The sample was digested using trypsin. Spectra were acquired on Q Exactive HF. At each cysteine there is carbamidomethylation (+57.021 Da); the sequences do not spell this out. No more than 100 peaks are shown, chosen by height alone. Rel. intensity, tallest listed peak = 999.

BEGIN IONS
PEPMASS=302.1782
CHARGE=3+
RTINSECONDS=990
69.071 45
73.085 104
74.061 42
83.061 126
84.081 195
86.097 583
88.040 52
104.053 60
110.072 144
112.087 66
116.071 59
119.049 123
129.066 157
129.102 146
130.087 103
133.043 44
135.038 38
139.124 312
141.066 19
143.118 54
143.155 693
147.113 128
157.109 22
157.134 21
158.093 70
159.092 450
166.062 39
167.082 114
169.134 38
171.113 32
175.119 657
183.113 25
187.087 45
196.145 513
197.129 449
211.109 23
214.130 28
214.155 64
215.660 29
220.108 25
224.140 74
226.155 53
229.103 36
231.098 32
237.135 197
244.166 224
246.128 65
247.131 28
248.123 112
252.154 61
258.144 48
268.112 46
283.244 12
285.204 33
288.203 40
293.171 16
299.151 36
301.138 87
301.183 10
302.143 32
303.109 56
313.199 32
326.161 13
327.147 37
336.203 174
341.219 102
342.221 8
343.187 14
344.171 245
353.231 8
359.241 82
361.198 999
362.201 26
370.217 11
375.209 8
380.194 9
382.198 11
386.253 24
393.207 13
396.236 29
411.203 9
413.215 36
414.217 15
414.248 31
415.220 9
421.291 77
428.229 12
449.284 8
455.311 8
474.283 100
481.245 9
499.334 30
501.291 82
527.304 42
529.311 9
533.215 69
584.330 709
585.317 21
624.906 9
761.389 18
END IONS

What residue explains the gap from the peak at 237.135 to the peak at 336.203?
The gap is 99.068, which matches valine (V), residue mass 99.068.

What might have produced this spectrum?
* VHVIDPPK, 85%

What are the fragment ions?
147.11 (y1); 74.06 (y1²⁺); 244.17 (y2); 341.22 (y3); 171.11 (y3²⁺); 237.14 (b2); 336.20 (b3); 449.28 (b4); 129.10 (y1-H2O); 130.09 (y1-NH3); 226.16 (y2-H2O); 421.29 (a4); 84.08 (imm(K-NH3)); 86.10 (imm(L/I)); 88.04 (imm(D)); 110.07 (imm(H)); 342.22 (y3+i)

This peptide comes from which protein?
Myosin-binding protein C, slow-type (Mybpc1, A0A571BEN1), residues 503 to 510.

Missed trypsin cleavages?
None were missed.

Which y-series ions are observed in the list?
y1, y2 and y3.

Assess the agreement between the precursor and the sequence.
The m/z calculates to 302.1799, so the error is -5.6 ppm.